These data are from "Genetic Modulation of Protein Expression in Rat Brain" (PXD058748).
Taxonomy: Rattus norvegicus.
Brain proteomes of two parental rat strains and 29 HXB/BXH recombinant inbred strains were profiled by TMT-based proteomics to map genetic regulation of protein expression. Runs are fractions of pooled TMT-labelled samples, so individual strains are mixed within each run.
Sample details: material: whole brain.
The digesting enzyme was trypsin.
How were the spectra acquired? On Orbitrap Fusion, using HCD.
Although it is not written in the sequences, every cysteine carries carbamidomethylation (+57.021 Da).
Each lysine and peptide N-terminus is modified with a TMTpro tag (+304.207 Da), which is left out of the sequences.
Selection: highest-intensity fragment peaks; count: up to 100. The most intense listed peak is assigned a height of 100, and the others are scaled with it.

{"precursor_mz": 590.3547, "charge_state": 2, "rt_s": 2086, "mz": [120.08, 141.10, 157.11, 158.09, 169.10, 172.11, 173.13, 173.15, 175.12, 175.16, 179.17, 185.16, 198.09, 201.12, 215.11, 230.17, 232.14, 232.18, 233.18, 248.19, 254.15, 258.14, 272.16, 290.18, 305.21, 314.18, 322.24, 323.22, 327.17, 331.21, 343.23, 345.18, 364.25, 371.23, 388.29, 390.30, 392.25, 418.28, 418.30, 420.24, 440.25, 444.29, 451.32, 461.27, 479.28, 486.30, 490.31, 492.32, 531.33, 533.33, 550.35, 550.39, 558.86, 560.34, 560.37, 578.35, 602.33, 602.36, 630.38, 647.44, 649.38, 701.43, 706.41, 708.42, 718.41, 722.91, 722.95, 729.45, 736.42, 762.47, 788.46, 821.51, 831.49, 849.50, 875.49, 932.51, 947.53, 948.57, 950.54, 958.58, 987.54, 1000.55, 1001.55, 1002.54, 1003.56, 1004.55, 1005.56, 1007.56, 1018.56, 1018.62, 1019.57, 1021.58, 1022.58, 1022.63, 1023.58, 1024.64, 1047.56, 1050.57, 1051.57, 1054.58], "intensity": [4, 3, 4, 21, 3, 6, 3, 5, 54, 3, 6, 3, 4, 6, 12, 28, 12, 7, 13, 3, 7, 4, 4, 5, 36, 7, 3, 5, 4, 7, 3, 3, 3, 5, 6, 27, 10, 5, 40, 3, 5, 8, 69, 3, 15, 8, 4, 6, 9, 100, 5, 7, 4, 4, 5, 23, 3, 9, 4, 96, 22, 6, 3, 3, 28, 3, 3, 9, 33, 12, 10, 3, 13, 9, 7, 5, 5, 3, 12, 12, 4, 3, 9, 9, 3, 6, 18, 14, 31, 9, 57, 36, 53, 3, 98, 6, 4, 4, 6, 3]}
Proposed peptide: SSVASLVGR (prob. 99%)
Modifications: only the fixed ones
Theoretical neutral mass: 1178.6944 Da
Error: +0.4 ppm
Backbone bonds with an ion: 8 of 8
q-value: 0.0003
Protein: Microtubule-actin cross-linking factor 1 (Macf1, D3ZHV2)
Taxon: Rattus norvegicus
Peak labels: 175.12 -> y1, 305.21 -> cleaved tag, 736.42 -> b5, 718.41 -> b5-H2O, 578.35 -> b3, 649.38 -> b4, 158.09 -> y1-NH3, 479.28 -> b2, 831.49 -> b6-H2O, 215.11 -> y2-NH3, 232.14 -> y2, 788.46 -> y8, 392.25 -> b1, 602.36 -> y6, 849.50 -> b6, 531.33 -> y5, 444.29 -> y4, 331.21 -> y3, 254.15 -> int. ASL-H2O, 314.18 -> y3-NH3, 701.43 -> y7, 371.23 -> int. VASL, 550.35 -> a3, 560.34 -> b3-H2O, 272.16 -> int. ASL, 157.11 -> y1-H2O, 258.14 -> int. SVA, 948.57 -> b7, 364.25 -> a1, 461.27 -> b2-H2O, 345.18 -> int. SVAS, 708.42 -> a5, 821.51 -> a6